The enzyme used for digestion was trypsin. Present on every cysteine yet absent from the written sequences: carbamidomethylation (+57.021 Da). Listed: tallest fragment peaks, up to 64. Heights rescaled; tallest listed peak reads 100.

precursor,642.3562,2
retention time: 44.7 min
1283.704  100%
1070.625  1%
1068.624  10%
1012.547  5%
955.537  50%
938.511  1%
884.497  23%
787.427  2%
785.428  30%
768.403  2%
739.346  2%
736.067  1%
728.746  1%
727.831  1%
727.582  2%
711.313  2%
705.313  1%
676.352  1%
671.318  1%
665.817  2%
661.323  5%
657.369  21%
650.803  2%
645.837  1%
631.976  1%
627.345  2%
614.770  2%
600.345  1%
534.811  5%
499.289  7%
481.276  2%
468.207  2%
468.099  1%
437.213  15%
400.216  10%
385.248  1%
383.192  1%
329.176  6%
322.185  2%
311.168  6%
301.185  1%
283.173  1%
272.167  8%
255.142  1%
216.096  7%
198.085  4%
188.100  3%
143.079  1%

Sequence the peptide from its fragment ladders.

The precursor has m/z 642.3562 and charge 2+, which gives a neutral mass of 1282.698 Da.

From a start of water plus a proton (19.018), the y ions read from the C-terminal end:
y2 272.167: +253.149 = a gap that could be P + R
y3 385.248: +113.081 = L/I
y5 600.345: +215.097 = a gap that could be N + T, or Q + S
y6 657.369: +57.024 = G
y8 884.497: +227.128 = a gap that could be A + R, or L/I + N, or Q + V
y9 955.537: +71.040 = A
y10 1068.624: +113.087 = L/I
Final y -> MH+: 215.08 = a gap that could be N + T, or Q + S

b series, N-terminal end first, starting from the mass of a proton (1.007):
b2 216.096: +215.089 = a gap that could be N + T, or Q + S
b3 329.176: +113.080 = L/I
b4 400.216: +71.040 = A
b5 499.289: +99.073 = V
b6 627.345: +128.056 = Q
b8 785.428: +158.083 = a gap that could be A + S, or G + T
b10 1012.547: +227.119 = a gap that could be A + R, or L/I + N, or Q + V
From the final b ion to the full peptide (MH+, water subtracted): 253.15 = a gap that could be P + R

The complement of y 600.345 lies 101.06 from b 785.428: T
The complement of y 385.248 lies 114.04 from b 785.428: N

From these steps alone: {215.089}LAVQGTNL{253.149}. L is written for L/I.

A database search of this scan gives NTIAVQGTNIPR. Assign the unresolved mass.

215.089: NT, 215.091 by calculation
253.149: PR, 253.154 by calculation
Peptide mass: 1282.699 Da (calculated).

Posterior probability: 0.99
Annotated peaks: {"a2": 188.100, "b2-H2O": 198.085, "b2": 216.096, "y2-NH3": 255.142, "y2": 272.167, "a3": 301.185, "b3-H2O": 311.168, "b3": 329.176, "b4-NH3": 383.192, "y3": 385.248, "b4": 400.216, "b5-H2O": 481.276, "b5": 499.289, "y10²⁺": 534.811, "y5": 600.345, "b6": 627.345, "y6": 657.369, "b8-NH3": 768.403, "b8": 785.428, "y8": 884.497, "y9-NH3": 938.511, "y9": 955.537, "b10": 1012.547, "y10": 1068.624, "p": 1283.704}